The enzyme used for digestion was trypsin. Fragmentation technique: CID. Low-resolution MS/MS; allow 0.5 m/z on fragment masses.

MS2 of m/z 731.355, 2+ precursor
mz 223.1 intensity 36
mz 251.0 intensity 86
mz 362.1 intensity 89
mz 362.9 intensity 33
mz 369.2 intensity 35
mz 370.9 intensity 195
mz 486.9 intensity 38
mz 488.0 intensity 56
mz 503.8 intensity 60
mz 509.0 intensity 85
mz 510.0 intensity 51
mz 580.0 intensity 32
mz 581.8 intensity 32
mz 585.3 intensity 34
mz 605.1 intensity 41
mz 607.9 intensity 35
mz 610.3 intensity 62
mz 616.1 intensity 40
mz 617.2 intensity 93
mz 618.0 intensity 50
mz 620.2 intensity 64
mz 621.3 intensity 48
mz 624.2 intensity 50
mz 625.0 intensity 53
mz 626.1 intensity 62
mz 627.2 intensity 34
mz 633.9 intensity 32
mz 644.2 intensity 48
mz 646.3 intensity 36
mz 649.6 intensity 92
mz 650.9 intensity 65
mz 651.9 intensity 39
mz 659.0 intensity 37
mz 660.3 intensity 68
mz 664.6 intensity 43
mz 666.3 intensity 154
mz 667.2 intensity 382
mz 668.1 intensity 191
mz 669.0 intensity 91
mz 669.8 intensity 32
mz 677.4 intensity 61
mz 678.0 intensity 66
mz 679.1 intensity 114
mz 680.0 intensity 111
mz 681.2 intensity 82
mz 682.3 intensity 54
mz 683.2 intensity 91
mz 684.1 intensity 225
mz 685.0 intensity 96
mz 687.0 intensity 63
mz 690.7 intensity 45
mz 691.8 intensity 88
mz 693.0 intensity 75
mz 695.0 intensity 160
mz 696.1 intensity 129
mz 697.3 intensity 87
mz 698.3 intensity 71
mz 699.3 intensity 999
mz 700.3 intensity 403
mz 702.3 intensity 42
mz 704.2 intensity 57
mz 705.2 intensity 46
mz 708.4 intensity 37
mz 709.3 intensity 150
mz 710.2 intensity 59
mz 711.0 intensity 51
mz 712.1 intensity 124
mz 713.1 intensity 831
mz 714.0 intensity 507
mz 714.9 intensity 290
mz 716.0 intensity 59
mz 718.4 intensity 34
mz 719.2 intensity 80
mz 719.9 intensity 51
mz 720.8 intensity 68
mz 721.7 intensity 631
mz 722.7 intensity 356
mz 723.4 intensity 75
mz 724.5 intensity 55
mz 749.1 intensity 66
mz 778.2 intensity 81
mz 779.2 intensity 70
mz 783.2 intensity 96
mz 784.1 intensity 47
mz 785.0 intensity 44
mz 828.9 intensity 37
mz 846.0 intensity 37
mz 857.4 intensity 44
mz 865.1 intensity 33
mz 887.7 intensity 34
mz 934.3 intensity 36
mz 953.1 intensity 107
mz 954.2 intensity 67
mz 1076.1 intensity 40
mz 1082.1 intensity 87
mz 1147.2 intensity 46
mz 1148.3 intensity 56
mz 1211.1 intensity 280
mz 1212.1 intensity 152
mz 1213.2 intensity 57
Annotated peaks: 684.1 [y6]; 783.2 [y7]; 953.1 [y9]; 251.0 [b2]; 509.0 [b4]; 679.1 [b6]; 778.2 [b7]; 865.1 [b8]; 580.0 [y5-17]; 362.1 [b3-18]; 934.3 [b9-18]; 685.0 [y6 isotope]; 784.1 [y7 isotope]; 954.2 [y9 isotope]
Putative peptide: HIEEGIVSSSTM[Oxidation]R
Confidence: 99%
Other possibilities: nothing close
Chemical formula: C59H100N18O23S
Calculated monoisotopic mass: 1460.6929 Da
Share of listed intensity explained: 11%
Bond coverage: 5 of 12
Order not fixed by the main ion series: H1-I2, G5-I6, S9-R13